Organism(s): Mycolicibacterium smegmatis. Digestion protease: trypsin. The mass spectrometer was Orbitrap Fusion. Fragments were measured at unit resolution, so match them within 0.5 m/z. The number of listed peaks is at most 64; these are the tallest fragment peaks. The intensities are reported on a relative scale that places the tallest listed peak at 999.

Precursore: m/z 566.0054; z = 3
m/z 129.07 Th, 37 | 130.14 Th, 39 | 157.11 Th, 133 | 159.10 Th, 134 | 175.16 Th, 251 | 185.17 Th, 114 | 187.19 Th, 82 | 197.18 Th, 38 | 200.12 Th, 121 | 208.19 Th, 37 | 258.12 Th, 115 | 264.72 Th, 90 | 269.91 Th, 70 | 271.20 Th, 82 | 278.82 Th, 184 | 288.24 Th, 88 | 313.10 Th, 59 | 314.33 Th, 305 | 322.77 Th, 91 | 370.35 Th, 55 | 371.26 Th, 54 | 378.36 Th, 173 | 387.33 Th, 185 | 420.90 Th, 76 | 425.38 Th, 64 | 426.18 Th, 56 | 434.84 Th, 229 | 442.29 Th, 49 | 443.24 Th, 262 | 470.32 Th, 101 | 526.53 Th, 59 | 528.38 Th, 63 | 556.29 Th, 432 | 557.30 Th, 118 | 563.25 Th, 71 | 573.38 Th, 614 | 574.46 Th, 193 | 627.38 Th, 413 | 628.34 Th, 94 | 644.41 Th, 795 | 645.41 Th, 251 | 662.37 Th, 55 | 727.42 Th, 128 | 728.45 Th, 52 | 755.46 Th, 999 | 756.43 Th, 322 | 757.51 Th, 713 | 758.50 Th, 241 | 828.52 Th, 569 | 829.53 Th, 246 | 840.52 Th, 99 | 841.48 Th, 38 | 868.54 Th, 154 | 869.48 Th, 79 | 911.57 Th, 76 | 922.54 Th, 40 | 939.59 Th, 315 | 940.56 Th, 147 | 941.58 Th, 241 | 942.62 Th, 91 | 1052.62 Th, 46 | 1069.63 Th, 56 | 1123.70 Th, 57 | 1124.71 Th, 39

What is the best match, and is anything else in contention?
1) RGQTLAQLALAWVLR	0.99

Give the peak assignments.
129.07 (a1), 157.11 (y1-H2O), 159.10 (imm. W), 175.16 (y1), 197.18 (b2-NH3), 271.20 (y2-NH3), 278.82 (b5++), 288.24 (y2), 314.33 (b6++ or a3), 322.77 (y5++), 378.36 (b7++), 387.33 (y3), 434.84 (b8++), 443.24 (b4), 470.32 (b9++), 528.38 (a5), 556.29 (b5), 557.30 (b5 13C), 573.38 (y4), 574.46 (y4 13C), 627.38 (b6 or y11++), 644.41 (y5), 645.41 (y5 13C), 755.46 (b7), 756.43 (b7 13C), 757.51 (y6), 758.50 (y6 13C), 828.52 (y7), 829.53 (y7 13C), 868.54 (b8), 869.48 (b8 13C), 922.54 (b9-NH3), 939.59 (b9), 940.56 (b9 13C), 941.58 (y8), 942.62 (y8 13C), 1052.62 (b10), 1069.63 (y9), 1123.70 (b11), 1124.71 (b11 13C)

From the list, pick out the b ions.
b4, b5, b7, b8, b9, b10 and b11.

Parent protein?
Oxidoreductase, aldo/keto reductase family (MSMEI_6564, I7FNY1), residues 287 to 301.

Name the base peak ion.
The peak at m/z 755.46 belongs to b7, i.e. the first 7 residues (RGQTLAQ), charge 1+.